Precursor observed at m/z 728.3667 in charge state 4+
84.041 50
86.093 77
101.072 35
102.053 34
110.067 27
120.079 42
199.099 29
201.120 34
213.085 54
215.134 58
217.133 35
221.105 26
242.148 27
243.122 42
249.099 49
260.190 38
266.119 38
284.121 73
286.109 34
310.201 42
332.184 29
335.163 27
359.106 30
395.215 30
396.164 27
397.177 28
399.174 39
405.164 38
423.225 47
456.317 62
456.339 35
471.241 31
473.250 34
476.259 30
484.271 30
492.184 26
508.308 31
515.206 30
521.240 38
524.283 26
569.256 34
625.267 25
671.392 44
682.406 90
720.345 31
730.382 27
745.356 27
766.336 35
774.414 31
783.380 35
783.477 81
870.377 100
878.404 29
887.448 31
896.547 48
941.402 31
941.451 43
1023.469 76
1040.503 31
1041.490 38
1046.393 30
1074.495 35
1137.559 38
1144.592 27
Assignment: (pyro)-QHFIQEEQILEIDC(cam)TM(ox)LTPEPVLK (prob. 0.90)
Modified residues: cyclisation to pyroglutamate on the N-terminus, carbamidomethylation on C14 and oxidation on M16
Elemental formula: C129H204N30O42S2
Theoretical neutral mass: 2909.4191 Da
Share of listed intensity explained: 18%
Bonds covered: 7 of 23
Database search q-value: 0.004
Protein: Glycine--tRNA ligase (GARS1, P41250)
Position in protein: 167-190
Taxon: Homo sapiens
Peak annotations: 120.079: immonium F; 221.105: a2; 249.099: b2; 396.164: b3; 456.317: y4; 682.406: y6; 896.547: y8; 1023.469: b8; 1137.559: y19²⁺

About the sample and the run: The biological material was derived from Homo sapiens. Tryptic peptides from 4 µg cell lysate, injected onto 2 m monolithic silica C18 capillary column (100 µm i.d.), 8 h gradient at 500 nL/min, TripleTOF 5600. Proteins were cut into peptides with trypsin. Recorded on TripleTOF 5600.